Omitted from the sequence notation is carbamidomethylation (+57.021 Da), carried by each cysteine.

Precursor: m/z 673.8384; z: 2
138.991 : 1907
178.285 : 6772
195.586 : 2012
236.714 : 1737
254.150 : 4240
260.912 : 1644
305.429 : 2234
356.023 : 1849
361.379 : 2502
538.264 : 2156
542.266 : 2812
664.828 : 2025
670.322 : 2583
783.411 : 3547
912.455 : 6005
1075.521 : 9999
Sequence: GTIYELQGHSNK - strong
Mods: none; Molecular formula: C58H91N17O20; Precursor error: -0.3 ppm; Explained intensity: 62%; Bonds covered: 5 of 11; Source protein: LD41958p (Wdfy2, Q9VKW1); Position in protein: 241-252; Taxon: Drosophila melanogaster; Neutral mass: 1345.662 Da
Matched peaks: b3-H2O (254.150) | y9++ (538.264) | y5 (542.266) | precursor-H2O++ (664.828) | y6 (670.322) | y7 (783.411) | y8 (912.455) | y9 (1075.521)

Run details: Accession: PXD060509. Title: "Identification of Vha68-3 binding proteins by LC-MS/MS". The sample derives from Drosophila melanogaster. Conditions of this sample: strain: S2 cell line; material: cells; extract: anti-HA immunoprecipitate, in-gel digest. Protease used: trypsin. Spectra from Orbitrap Fusion Lumos. Note that fragments of known charge are reported as if singly charged.